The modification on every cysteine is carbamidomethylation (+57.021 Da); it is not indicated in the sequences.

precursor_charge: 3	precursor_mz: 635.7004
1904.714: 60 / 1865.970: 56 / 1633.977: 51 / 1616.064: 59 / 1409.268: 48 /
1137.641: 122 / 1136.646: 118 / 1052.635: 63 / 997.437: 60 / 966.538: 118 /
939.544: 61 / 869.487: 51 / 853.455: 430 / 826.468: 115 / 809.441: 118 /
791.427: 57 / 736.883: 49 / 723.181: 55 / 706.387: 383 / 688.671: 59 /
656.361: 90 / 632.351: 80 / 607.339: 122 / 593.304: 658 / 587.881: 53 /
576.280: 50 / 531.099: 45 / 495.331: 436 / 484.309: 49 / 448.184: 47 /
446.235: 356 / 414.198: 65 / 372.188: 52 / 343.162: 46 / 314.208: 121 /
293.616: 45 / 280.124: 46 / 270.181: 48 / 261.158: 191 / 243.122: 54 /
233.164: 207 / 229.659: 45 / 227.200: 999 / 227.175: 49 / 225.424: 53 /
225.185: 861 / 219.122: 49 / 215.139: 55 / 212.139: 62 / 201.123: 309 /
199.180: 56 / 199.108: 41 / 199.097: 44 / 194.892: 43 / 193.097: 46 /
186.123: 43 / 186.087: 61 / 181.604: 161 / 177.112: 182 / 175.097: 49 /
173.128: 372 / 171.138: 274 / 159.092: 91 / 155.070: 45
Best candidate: SLIVNELGLLFLFGQNK
How sure: very high
Modifications: none | Formula: C90H145N21O24 | Calculated mass: 1904.0771 Da | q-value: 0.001 | From protein: CG9135 protein (Dmel\CG9135, Q9VMI5) | Species: Drosophila melanogaster | Measured neutral mass: 1904.079 Da
Fragment assignments: 173.13 = a2; 186.09 = internal-GQ; 199.18 = internal-LI-CO; 201.12 = b2; 227.18 = internal-LI; 261.16 = y2; 314.21 = b3; 343.16 = internal-VNE; 372.19 = y3-NH3; 414.20 = internal-NELG; 446.24 = y4; 576.28 = y5-NH3; 593.30 = y5; 656.36 = b6; 706.39 = y6; 809.44 = b8-NH3; 826.47 = b8; 853.46 = y7; 939.54 = b9; 966.54 = y8; 1052.64 = b10; 1136.65 = y10; 1137.64 = y10 iso1

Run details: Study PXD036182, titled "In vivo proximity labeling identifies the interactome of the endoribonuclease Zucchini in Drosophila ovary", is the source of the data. In terms of species, the sample is from Drosophila melanogaster. Sample details: material: ovary; genotype: transgenic Zucchini-TurboID; treatment: bait: Zucchini-TurboID; extract: streptavidin-enriched biotinylated peptides. Proteins were digested with trypsin. The measurements used Orbitrap Eclipse as the mass spectrometer and HCD for fragmentation.